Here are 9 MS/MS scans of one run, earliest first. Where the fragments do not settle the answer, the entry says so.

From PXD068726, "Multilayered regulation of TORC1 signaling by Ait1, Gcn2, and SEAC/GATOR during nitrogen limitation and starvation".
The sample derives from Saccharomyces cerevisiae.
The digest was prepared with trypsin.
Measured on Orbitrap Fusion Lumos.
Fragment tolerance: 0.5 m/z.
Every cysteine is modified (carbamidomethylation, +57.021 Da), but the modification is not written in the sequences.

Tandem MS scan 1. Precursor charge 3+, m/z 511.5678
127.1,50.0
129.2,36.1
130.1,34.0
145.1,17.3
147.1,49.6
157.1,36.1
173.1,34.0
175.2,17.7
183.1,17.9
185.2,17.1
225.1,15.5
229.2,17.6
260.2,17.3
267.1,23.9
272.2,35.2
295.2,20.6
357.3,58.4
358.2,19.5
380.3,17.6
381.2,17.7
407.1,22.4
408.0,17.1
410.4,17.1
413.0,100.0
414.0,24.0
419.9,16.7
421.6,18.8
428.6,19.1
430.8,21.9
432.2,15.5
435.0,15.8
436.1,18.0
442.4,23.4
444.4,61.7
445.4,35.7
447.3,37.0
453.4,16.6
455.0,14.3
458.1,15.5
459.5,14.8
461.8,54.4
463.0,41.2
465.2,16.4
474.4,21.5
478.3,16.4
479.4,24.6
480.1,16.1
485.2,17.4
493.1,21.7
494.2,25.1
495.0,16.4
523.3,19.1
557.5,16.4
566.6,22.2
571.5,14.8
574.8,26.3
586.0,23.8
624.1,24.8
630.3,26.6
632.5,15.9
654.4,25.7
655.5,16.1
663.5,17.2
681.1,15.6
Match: GDNNSSHS(+79.97)PISPLK
Probability: 0.90
Lower-ranked matches: GDNNSS(+79.97)HSPISPLK (0.05)
Modifications: phosphorylation on S8
Molecular formula: C60H98N19O26P
Share of listed intensity explained: 23%
Source protein: Protein SGT1 (SGT1, Q08446)
Residues: 161-174
Order not fixed by the main ion series: G1-D2, N4-S5, S6-S8, P9-I10
Assignments (first sequence): {"y1-H2O": 129.2, "a2": 145.1, "y1": 147.1, "b2": 173.1, "y2": 260.2, "y3": 357.3, "y3 iso1": 358.2, "y4": 444.4, "y9²⁺": 523.3, "y11²⁺": 624.1, "y6": 654.4, "y12²⁺": 681.1}

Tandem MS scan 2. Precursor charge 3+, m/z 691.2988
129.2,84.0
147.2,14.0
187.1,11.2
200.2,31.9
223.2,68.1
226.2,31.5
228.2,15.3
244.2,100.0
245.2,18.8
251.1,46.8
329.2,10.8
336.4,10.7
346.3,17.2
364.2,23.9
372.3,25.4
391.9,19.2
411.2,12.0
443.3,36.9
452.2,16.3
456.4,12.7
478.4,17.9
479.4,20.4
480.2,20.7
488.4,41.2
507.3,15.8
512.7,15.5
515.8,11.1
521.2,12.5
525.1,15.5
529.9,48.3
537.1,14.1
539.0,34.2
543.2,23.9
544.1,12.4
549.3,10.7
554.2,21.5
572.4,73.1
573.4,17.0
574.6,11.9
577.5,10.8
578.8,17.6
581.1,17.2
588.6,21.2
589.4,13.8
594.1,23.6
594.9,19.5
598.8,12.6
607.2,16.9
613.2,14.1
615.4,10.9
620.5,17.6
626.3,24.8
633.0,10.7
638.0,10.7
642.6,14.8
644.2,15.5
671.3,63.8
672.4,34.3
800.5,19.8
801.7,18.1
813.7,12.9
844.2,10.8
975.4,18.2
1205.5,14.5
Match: HIINES(+79.97)DS(+79.97)DTEVEAKPK
Probability: 0.90
Lower-ranked matches: HIINES(+79.97)DSDT(+79.97)EVEAKPK (0.05)
Modifications: phosphorylation on S6 and phosphorylation on S8
Molecular formula: C80H132N22O38P2
Share of listed intensity explained: 45%
Source protein: Mediator of replication checkpoint protein 1 (MRC1, P25588)
Residues: 600-616
Order not fixed by the main ion series: H1-I2, E5-T10
Assignments (first sequence): {"y1-H2O": 129.2, "y1": 147.2, "a2": 223.2, "y2-H2O": 226.2, "y2": 244.2, "b2": 251.1, "y6²⁺ or a3": 336.4, "b3-H2O": 346.3, "b3": 364.2, "y3": 372.3, "y4": 443.3, "b4": 478.4, "y5": 572.4, "y5 iso1": 573.4, "y6": 671.3, "y6 iso1": 672.4, "y7": 800.5}

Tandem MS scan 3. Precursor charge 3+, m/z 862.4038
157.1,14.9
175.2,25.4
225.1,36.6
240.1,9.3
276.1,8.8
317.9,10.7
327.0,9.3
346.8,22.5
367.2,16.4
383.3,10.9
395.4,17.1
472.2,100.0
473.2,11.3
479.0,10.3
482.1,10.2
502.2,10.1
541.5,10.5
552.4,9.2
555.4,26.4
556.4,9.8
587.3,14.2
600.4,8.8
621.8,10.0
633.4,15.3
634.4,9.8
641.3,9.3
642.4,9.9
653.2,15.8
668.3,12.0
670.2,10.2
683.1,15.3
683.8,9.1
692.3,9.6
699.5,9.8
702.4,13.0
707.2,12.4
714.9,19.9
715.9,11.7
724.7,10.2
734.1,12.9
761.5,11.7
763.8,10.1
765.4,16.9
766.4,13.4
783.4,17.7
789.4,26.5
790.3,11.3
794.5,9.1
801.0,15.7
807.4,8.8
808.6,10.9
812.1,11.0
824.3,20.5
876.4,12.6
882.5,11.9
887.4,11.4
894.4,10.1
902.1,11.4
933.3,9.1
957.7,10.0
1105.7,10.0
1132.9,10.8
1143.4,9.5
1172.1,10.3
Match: HSGISSTLVSANNDNNSPHT(+79.97)PVTR
Probability: 0.95
Modifications: phosphorylation on T20
Molecular formula: C102H166N35O42P
Share of listed intensity explained: 41%
Source protein: Nucleoporin POM34 (POM34, Q12445)
Residues: 254-277
Order not fixed by the main ion series: H1-S2, G3-L8, S10-D14, N15-S17, P18-T20, P21-V22
Assignments: {"y1-H2O": 157.1, "y1": 175.2, "b2": 225.1, "y2": 276.1, "a4": 367.2, "y4": 472.2, "y4 iso1": 473.2, "y5-H3PO4": 555.4, "y5-H3PO4 iso1": 556.4, "a7": 642.4, "b14²⁺": 692.3, "b8-H2O": 765.4, "b8": 783.4, "y7-H3PO4": 789.4, "y8-H3PO4": 876.4, "b9": 882.5, "y7": 887.4, "y16²⁺": 902.1}

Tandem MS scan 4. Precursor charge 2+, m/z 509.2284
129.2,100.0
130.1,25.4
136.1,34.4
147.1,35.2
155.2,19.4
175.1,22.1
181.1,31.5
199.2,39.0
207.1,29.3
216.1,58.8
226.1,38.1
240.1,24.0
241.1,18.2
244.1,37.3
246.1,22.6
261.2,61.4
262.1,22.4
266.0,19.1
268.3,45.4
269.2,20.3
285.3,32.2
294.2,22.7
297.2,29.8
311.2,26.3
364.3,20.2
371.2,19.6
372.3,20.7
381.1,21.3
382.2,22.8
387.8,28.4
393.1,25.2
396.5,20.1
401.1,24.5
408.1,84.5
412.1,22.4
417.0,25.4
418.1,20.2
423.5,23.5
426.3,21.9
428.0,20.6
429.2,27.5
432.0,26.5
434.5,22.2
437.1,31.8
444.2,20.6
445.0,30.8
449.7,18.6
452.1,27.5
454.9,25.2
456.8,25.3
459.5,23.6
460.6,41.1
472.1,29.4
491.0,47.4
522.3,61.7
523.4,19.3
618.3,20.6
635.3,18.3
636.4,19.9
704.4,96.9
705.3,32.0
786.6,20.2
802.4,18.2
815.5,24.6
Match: SQS(+79.97)LNFNK
Probability: 0.99
Modifications: phosphorylation on S3
Molecular formula: C40H65N12O17P
Share of listed intensity explained: 35%
Source protein: Arrestin-related trafficking adapter 6 (ALY1, P36117)
Residues: 822-829
Order not fixed by the main ion series: S1-Q2
Assignments: {"y1-H2O": 129.2, "y1": 147.1, "b2": 216.1, "y2": 261.2, "b3-H3PO4": 285.3, "y3": 408.1, "precursor-H3PO4²⁺": 460.6, "y4": 522.3, "y4 iso1": 523.4, "y5-NH3": 618.3, "y5": 635.3, "y6-H3PO4": 704.4, "y6-H3PO4 iso1": 705.3, "y6": 802.4}

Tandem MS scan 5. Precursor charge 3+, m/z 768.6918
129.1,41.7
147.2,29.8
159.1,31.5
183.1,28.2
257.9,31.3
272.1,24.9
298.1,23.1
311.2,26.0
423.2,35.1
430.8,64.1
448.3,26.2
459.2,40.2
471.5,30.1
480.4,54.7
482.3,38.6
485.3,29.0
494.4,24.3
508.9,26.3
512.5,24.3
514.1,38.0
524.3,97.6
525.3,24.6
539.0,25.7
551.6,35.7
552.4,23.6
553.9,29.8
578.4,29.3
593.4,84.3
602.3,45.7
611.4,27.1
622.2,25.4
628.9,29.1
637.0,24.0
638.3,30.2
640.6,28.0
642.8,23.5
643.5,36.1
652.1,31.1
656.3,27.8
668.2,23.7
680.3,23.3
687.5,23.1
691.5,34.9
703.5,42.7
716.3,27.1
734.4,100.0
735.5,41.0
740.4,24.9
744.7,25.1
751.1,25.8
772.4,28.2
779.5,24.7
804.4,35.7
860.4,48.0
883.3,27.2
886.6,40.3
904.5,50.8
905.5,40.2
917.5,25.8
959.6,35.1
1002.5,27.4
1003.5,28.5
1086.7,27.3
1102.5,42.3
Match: GRKGDEESGADTVTS(+79.97)PITFEK
Probability: 0.85
Lower-ranked matches: GRKGDEESGADT(+79.97)VTSPITFEK (0.05)
Modifications: phosphorylation on S15
Molecular formula: C93H151N26O40P
Share of listed intensity explained: 35%
Source protein: Glutamine sensor PIB2 (PIB2, P53191)
Residues: 39-59
Order not fixed by the main ion series: G1-D5, S8-A10, T12-V13, T14-S15, P16-I17, F19-E20
Assignments (first sequence): {"y1-H2O": 129.1, "y1": 147.2, "b5²⁺": 257.9, "y3": 423.2, "b10-H2O²⁺": 485.3, "b10²⁺": 494.4, "y4": 524.3, "y4 iso1": 525.3, "b11²⁺ or y9²⁺": 551.6, "b12²⁺ or y10²⁺": 602.3, "b13-H2O²⁺": 642.8, "b13²⁺": 652.1, "y6": 734.4, "y6 iso1": 735.5, "b7": 772.4, "y8-H3PO4 or y17-H3PO4²⁺": 904.5, "y8": 1002.5, "y9-H3PO4": 1003.5, "b11": 1102.5}

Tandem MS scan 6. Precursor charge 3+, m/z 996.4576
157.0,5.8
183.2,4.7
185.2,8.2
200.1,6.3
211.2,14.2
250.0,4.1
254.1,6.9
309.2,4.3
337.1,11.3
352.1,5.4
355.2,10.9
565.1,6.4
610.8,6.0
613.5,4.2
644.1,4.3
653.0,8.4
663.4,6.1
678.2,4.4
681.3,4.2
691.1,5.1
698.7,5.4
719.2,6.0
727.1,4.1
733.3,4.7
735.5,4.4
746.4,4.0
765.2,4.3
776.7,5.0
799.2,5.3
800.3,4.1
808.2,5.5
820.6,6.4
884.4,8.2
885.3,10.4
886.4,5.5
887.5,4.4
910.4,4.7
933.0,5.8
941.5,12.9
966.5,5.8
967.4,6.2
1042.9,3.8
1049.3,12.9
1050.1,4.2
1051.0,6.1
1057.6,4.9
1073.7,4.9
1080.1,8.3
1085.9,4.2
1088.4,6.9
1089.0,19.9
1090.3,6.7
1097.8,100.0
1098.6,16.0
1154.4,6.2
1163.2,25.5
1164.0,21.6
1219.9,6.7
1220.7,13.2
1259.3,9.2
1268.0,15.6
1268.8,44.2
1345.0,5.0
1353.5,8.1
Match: SPS(+79.97)TPIMPSQNSNNSSSTSAIRPNNYR
Probability: 0.45
Lower-ranked matches: SPST(+79.97)PIMPSQNSNNSSSTSAIRPNNYR (0.30); S(+79.97)PSTPIMPSQNSNNSSSTSAIRPNNYR (0.25)
Source protein: Flippase kinase 1 (FPK1, P53739)
Residues: 198-224
Assignments (first sequence): {"b2": 185.2, "b3-H3PO4": 254.1, "b3": 352.1, "b4-H3PO4": 355.2, "y13²⁺": 727.1, "y16²⁺": 884.4, "y17²⁺": 941.5, "y19²⁺": 1049.3, "y20²⁺": 1097.8, "b22²⁺ or y21²⁺": 1163.2, "b11": 1220.7, "y23-H2O²⁺": 1259.3, "y23²⁺": 1268.0, "b24²⁺": 1268.8, "y25-H3PO4²⁺": 1353.5}

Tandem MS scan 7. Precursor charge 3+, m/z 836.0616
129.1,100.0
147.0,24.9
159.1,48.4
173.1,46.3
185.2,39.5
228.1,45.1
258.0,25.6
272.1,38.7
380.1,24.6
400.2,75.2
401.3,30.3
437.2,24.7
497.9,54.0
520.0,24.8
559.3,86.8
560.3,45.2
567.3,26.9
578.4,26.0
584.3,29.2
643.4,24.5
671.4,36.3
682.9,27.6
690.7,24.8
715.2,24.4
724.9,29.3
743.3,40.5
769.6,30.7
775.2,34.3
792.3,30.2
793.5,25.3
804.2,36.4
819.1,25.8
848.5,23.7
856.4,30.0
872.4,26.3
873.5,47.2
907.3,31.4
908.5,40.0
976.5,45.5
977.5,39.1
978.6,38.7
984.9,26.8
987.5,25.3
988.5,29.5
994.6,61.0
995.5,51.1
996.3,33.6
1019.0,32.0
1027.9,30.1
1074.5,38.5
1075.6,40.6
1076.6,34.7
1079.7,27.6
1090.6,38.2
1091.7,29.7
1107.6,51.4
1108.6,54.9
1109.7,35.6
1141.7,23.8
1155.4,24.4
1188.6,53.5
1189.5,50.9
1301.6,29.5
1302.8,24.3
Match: KLSFTGGTDSILNSDNSSDS(+79.97)PRK
Probability: 0.99
Modifications: phosphorylation on S20
Molecular formula: C100H165N30O43P
Share of listed intensity explained: 33%
Source protein: Phosphopantothenoylcysteine decarboxylase subunit VHS3 (VHS3, Q08438)
Residues: 179-201
Order not fixed by the main ion series: K1-G7, L12-N16, S17-D19, P21-R22
Assignments: {"y1-H2O": 129.1, "y1": 147.0, "y7-H3PO4²⁺": 380.1, "y3": 400.2, "b10²⁺": 497.9, "y4": 567.3, "y5-H3PO4": 584.3, "y6-H3PO4": 671.4, "b8": 792.3, "y7": 856.4, "y8-H3PO4": 872.4, "b9": 907.3, "y16²⁺": 908.5, "y9-H3PO4": 987.5, "b10": 994.6, "y10-H3PO4": 1074.5, "b11": 1107.6, "y10-NH3": 1155.4, "y12-H3PO4": 1301.6, "y12-H3PO4 iso1": 1302.8}

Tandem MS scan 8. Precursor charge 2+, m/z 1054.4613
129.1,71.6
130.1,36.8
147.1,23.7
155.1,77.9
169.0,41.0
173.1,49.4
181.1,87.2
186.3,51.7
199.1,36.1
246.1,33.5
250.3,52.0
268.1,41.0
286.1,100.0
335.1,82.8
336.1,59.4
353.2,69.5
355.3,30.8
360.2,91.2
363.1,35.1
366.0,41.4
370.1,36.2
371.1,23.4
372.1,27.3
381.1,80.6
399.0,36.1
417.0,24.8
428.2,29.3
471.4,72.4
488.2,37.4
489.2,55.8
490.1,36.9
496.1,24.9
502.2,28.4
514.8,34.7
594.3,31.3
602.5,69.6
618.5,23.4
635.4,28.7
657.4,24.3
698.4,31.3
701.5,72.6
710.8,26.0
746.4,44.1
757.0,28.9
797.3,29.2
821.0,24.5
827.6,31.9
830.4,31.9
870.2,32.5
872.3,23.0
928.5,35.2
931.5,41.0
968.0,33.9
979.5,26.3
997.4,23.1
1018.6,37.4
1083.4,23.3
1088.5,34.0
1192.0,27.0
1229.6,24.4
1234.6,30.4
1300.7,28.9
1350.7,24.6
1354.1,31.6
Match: ESS(+79.97)IFDDTDSTEVLENVK
Probability: 0.50
Lower-ranked matches: ES(+79.97)SIFDDTDSTEVLENVK (0.35); ESSIFDDT(+79.97)DSTEVLENVK (0.10)
Source protein: 66 kDa U4/U6.U5 small nuclear ribonucleoprotein component (SNU66, Q12420)
Residues: 166-183
Assignments (first sequence): {"y1-H2O": 129.1, "y1": 147.1, "b2-H2O": 199.1, "y2": 246.1, "b3-H3PO4": 286.1, "y3": 360.2, "b3-H2O": 366.0, "y4": 489.2, "y5": 602.5, "y6": 701.5, "y7": 830.4, "y8": 931.5, "y9": 1018.6, "y11": 1234.6}

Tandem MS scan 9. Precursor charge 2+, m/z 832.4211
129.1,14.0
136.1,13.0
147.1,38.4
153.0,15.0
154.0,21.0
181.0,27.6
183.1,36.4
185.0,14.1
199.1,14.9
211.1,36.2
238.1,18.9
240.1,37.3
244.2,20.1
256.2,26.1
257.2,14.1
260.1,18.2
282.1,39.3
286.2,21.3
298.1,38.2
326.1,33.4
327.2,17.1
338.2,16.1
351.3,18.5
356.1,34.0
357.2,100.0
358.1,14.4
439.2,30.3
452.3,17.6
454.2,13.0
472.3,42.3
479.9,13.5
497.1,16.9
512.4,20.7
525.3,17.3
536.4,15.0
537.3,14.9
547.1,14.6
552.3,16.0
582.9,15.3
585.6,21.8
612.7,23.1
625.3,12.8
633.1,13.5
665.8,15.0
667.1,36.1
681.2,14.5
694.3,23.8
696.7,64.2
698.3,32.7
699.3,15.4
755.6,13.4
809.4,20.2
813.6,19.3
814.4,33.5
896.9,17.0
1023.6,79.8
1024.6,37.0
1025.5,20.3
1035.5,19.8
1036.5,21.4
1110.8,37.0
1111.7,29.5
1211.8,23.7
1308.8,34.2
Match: SST(+79.97)PTSPIDLIDPIK
Probability: 0.60
Lower-ranked matches: S(+79.97)STPTSPIDLIDPIK (0.20); SS(+79.97)TPTSPIDLIDPIK (0.20)
Source protein: Phosphatidylinositol 4-kinase PIK1 (PIK1, P39104)
Residues: 231-245
Assignments (first sequence): {"y1-H2O": 129.1, "y1": 147.1, "y2": 260.1, "b3-H2O": 338.2, "b3": 356.1, "y3": 357.2, "y3 iso1": 358.1, "y4": 472.3, "y9²⁺": 512.4, "y13-H3PO4²⁺": 696.7, "y6": 698.3, "y6 iso1": 699.3, "y7": 813.6, "y9": 1023.6, "y9 iso1": 1024.6, "y10": 1110.8, "y10 iso1": 1111.7, "y11": 1211.8, "y12": 1308.8}